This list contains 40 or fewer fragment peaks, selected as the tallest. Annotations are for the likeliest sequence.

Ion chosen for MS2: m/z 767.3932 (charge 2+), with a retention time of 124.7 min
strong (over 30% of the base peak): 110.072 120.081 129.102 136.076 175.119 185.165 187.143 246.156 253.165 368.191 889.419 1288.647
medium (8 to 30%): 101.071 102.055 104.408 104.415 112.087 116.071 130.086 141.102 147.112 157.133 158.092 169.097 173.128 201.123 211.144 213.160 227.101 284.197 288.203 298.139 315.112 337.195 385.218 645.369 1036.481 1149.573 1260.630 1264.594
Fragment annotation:
- y1, 175.119
- y2, 246.156
- y8, 889.419
- y9, 1036.481
- y10, 1149.573
- y11, 1264.594
- b3, 385.218
- b5, 645.369
- b11, 1288.647
- y1-NH3, 158.092
- b2-NH3, 253.165
- b3-NH3, 368.191
- a11, 1260.630
- int. VT-CO, 173.128
- int. VT, 201.123
- int. PGC[Carbamidomethyl], 315.112
- imm E, 102.055
- imm R-NH3, 112.087
- imm F, 120.081
Peptide call: IRDLFPGC[Carbamidomethyl]VTEAR
Assignment confidence: 0.99
Mods: carbamidomethylation on C8
Elemental formula: C66H108N20O20S
Calculated mass: 1532.7769 Da
Precursor error: -3.3 ppm
Matched intensity: 57%
Cleavages seen: 6 of 12
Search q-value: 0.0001
Taxon: Bordetella bronchiseptica
Measured neutral mass: 1532.772 Da

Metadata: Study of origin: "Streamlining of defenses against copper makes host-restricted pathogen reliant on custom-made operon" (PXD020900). The origin of the sample is Bordetella bronchiseptica. Experimental condition: material: cells; medium: Stainer-Scholte medium. The digesting enzyme was trypsin. Acquisition instrument: Q Exactive.